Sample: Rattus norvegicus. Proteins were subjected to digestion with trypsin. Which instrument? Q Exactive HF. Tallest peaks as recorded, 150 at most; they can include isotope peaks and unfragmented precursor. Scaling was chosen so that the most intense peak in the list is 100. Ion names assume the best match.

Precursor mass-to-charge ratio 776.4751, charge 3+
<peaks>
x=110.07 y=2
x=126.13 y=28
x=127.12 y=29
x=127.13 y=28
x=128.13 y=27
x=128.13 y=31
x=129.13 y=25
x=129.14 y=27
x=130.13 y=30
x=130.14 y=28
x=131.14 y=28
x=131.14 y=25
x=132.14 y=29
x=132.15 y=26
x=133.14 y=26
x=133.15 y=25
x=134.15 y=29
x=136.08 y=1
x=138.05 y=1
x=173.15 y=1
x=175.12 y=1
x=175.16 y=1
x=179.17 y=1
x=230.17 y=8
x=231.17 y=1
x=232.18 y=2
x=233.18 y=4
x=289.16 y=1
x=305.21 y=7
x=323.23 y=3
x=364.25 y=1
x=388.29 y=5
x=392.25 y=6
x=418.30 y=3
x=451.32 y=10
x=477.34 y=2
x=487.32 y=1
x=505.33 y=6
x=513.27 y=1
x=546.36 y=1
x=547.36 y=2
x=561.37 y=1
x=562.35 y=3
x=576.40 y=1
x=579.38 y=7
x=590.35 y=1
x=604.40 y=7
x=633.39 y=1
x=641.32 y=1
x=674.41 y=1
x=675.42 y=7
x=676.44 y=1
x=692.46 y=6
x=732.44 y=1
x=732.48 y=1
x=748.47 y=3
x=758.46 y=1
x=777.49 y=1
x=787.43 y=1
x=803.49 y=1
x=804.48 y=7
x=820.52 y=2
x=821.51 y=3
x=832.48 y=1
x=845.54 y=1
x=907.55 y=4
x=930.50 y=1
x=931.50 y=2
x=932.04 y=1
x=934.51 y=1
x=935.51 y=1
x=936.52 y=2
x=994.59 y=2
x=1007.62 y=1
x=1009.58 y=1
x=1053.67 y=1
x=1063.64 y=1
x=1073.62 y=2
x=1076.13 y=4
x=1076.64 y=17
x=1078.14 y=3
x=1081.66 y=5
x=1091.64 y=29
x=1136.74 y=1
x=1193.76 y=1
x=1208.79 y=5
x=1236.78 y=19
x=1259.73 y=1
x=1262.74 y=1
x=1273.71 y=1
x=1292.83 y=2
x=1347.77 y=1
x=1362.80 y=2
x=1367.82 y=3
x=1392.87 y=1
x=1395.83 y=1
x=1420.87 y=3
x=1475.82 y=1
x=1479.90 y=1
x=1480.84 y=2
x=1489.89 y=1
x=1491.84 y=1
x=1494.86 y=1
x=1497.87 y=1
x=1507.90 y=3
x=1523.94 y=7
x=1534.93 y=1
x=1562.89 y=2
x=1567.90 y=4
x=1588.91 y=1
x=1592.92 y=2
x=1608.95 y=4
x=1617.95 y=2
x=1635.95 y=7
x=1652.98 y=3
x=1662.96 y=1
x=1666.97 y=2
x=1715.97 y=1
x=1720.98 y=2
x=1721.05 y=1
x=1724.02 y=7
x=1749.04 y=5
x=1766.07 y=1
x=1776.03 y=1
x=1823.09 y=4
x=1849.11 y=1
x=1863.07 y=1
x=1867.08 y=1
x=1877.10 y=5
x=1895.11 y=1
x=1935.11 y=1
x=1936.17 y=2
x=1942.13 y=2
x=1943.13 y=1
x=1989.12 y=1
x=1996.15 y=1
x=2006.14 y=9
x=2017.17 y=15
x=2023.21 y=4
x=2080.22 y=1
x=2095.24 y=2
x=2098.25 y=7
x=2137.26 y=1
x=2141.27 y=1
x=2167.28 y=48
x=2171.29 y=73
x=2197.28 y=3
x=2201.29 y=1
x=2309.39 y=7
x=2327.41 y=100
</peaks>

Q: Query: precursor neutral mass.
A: Using (m/z − 1.00728) × 3, the mass is 2326.403 Da.

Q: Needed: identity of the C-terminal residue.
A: That is lysine (K).

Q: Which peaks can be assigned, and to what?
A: y1 +K(+304.21) at 451.32, y2 +Q at 579.38, y3 +L at 692.46, y4 +Q at 820.52, y5 +S at 907.55, y6 +S at 994.59, y7 +P at 1091.64, y8 +K(+304.21) at 1523.94, y9 +E at 1652.98, y10 +A at 1724.02, y11 +V at 1823.09, y12 +I at 1936.17, b1 +(+304.21)-S at 392.25, b2 +I at 505.33, b3 +V at 604.40, b5 +AE at 804.48, b6 +K(+304.21) at 1236.78, b8 +PS at 1420.87, b9 +S at 1507.90, b10 +Q at 1635.95, b11 +L at 1749.04, b12 +Q at 1877.10, y2-H2O at 561.37, y2-NH3 at 562.35, y4-NH3 at 803.49, y7-H2O at 1073.62, b2-H2O at 487.32, b9-H2O at 1489.89, b10-H2O at 1617.95, a1 at 364.25, a2 at 477.34, a3 at 576.40, a6 at 1208.79, a8 at 1392.87, a9 at 1479.90, a11 at 1721.05, a12 at 1849.11, precursor at 2327.41, internal PSSQL at 513.27, internal AEK(+304.21) at 633.39, internal PSSQLQ at 641.32, cleaved tag at 305.21, reporter at 126.13, reporter at 127.12, reporter at 127.13, reporter at 128.13, reporter at 128.13, reporter at 129.13, reporter at 129.14, reporter at 130.13, reporter at 130.14, reporter at 131.14, reporter at 131.14, reporter at 132.14, reporter at 132.15, reporter at 133.14, reporter at 133.15, reporter at 134.15

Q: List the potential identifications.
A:
1) (+304.21)-SIVAEK(+304.21)PSSQLQK(+304.21) 99%

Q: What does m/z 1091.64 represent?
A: Ion: y7. m/z: 1091.64. Corresponds to the last 7 residues (PSSQLQK), charge 1+.